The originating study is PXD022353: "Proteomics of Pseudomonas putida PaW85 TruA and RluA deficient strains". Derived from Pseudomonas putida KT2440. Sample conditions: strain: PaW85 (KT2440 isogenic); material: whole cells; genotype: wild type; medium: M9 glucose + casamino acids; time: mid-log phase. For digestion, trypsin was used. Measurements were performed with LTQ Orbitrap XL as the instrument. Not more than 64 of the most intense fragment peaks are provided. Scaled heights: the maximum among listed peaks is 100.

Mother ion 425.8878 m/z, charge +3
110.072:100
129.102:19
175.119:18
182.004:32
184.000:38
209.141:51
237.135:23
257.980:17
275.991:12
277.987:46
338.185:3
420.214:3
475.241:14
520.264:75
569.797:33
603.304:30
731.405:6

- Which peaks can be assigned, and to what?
  175.119	y1 +R
338.185	y2 +Y
475.241	y3 +H
603.304	y4 +Q
731.405	y5 +K
520.264	y9²⁺
569.797	y10²⁺ +V
237.135	b2 +HV
209.141	a2
420.214	precursor-NH3³⁺
110.072	Imm-H

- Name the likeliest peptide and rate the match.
  HVGGGHKQHYR
P(correct): 0.99

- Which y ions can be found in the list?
  y1, y2, y3, y4, y5, y9 and y10.